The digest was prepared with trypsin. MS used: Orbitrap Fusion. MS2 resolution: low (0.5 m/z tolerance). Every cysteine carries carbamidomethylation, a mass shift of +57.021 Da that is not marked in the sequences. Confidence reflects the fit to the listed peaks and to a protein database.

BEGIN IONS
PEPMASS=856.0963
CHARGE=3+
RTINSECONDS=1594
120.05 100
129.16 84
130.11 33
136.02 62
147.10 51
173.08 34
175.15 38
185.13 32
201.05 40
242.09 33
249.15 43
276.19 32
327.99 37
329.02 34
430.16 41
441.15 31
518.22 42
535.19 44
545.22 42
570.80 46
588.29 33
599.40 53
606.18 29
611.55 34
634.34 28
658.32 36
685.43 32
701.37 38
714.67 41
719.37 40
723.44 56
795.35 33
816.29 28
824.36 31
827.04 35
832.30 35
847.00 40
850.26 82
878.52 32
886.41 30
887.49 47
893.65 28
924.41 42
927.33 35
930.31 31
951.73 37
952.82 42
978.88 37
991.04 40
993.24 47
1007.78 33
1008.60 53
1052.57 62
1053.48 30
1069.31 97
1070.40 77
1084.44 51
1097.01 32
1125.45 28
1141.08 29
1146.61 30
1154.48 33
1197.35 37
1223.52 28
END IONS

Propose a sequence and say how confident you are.
1. RENFSSTGNFGFGIQEHIDLGIK | 0.99

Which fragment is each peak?
120.05 is imm(F), 1069.31 is b19^2, 850.26 is precursor-H2O^3, 1052.57 is y9, 599.40 is b11^2, 1084.44 is y20^2, 147.10 is y1, 993.24 is b9, 570.80 is b10^2, 924.41 is y8, 545.22 is y5, 430.16 is y4, 701.37 is b13^2, 1197.35 is b11, 658.32 is y6, 1154.48 is b21^2, 795.35 is y7, 242.09 is y2-H2O, 685.43 is y12^2, 1053.48 is y9 iso1, 886.41 is b16^2, 606.18 is a5, 1141.08 is y21^2, 634.34 is b5, 1125.45 is b20^2

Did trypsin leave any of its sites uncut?
Missed sites: 1, after R1.